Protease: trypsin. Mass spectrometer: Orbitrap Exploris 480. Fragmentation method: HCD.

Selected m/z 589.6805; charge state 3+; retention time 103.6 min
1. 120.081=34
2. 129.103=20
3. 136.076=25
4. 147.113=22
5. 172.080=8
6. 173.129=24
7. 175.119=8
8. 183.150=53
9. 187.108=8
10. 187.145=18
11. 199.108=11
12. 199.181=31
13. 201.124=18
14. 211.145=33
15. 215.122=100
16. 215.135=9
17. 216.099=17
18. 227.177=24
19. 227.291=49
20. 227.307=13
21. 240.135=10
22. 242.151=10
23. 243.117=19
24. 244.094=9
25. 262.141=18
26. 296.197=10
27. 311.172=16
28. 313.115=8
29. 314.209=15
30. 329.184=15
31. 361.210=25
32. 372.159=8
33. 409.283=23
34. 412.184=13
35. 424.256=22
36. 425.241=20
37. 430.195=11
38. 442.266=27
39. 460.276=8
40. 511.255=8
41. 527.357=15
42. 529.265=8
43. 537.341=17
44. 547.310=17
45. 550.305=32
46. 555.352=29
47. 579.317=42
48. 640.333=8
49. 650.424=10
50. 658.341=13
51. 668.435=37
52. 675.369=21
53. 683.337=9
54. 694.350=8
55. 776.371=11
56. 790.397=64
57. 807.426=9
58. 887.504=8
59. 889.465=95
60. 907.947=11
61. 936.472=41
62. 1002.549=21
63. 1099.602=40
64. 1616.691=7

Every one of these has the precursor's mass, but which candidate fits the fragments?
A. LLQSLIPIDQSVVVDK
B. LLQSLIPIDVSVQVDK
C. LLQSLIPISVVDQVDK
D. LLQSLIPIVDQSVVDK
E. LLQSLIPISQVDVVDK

Best fit: D
A count of matched b and y ions gives 12 for A, 12 for B, 11 for C, 15 for D and 12 for E.

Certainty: 98%
Peak annotations: 129.103 y1-H2O | 147.113 y1 | 173.129 SL-CO internal | 183.150 IP-CO internal | 187.108 SV internal | 199.181 a2 | 201.124 SL internal | 211.145 IP internal | 216.099 QS internal | 227.177 b2 | 242.151 LQ internal | 244.094 DQ internal | 262.141 y2 | 296.197 SLI-H2O internal | 314.209 SLI internal | 329.184 y6-H2O++ | 361.210 y3 | 424.256 b4-H2O | 425.241 b4-NH3 | 430.195 VDQS internal | 442.266 b4 | 460.276 y4 | 527.357 a5 | 537.341 b5-H2O | 547.310 y5 | 550.305 y10++ | 555.352 b5 | 640.333 PIVDQS internal | 650.424 b6-H2O | 658.341 y6-NH3 | 668.435 b6 | 675.369 y6 | 790.397 y7 | 889.465 y8 | 1002.549 y9 | 1099.602 y10